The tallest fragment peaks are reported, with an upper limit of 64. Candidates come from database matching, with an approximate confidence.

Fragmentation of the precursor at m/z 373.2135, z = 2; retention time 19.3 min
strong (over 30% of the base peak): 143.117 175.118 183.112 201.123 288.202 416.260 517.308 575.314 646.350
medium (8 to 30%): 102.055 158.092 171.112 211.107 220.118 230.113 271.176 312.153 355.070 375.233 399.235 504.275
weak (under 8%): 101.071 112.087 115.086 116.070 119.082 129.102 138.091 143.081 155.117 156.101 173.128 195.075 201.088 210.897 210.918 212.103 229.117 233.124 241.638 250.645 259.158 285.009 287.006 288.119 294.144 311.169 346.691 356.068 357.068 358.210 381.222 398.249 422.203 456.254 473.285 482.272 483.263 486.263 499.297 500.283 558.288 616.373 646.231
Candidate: VAAESLR
Estimated confidence: almost certain, 99%
Mods: none
Theoretical neutral mass: 744.4130 Da
Matched intensity: 40%
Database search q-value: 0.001
Precursor neutral mass: 744.412 Da
Peaks accounted for: y1 (175.12) | y2 (288.20) | y3 (375.23) | y4 (504.28) | y5 (575.31) | y6 (646.35) | b2 (171.11) | y1-NH3 (158.09) | y2-NH3 (271.18) | y3-NH3 (358.21) | y4-H2O (486.26) | y5-NH3 (558.29) | a2 (143.12) | internal AES (288.12) | imm. E (102.06) | imm. R-NH3 (112.09)

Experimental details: The peptides result from digestion with trypsin. Instrument used: Q Exactive HF.